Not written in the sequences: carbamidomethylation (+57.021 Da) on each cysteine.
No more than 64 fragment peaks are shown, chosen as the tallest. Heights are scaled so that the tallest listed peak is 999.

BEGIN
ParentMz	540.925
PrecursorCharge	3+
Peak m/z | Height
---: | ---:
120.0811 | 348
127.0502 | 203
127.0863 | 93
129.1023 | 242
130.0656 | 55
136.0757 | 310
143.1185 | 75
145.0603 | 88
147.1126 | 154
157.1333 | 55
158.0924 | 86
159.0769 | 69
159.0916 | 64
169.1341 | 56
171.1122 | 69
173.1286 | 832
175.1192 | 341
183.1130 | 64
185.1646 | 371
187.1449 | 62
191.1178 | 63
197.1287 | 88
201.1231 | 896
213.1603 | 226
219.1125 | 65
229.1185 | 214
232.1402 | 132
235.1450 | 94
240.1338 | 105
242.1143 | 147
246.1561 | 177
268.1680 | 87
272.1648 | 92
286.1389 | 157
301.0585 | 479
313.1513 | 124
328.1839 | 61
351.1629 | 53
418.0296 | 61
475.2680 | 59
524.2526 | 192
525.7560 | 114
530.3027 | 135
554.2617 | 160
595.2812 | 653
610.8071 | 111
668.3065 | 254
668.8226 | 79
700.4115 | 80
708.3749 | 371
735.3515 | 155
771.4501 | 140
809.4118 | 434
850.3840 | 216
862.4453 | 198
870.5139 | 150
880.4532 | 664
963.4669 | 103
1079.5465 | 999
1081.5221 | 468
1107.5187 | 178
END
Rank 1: GDLDLGSLDSEEDKK
Probability correct: 0.90
Explained intensity: 15% | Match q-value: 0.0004 | From protein: Chaperone protein HtpG (htpG, Q9I3C5) | Protein positions: 492-506 | Observed mass: 1619.753 Da
Peak annotations: {"147.11": "y1+", "735.35": "y6+", "850.38": "y7+", "963.47": "y8+", "525.76": "y9++", "1107.52": "y10+", "554.26": "y10++", "610.81": "y11++", "668.31": "y12++", "286.14": "b3+", "129.10": "y1-H2O+", "145.06": "a2+"}

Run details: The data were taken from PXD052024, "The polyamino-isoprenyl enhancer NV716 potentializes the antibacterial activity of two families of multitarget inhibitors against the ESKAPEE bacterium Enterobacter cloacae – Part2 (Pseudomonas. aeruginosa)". Sample source (organism): Pseudomonas aeruginosa BWHPSA046. The sample: strain: PAO1; material: total cell lysate; extract: streptavidin enrichment of desthiobiotin-clicked proteins. Proteins were cut into peptides with trypsin. Tandem mass spectra were obtained on Q Exactive Plus. The software merged each recognised isotope cluster into one peak at charge 1.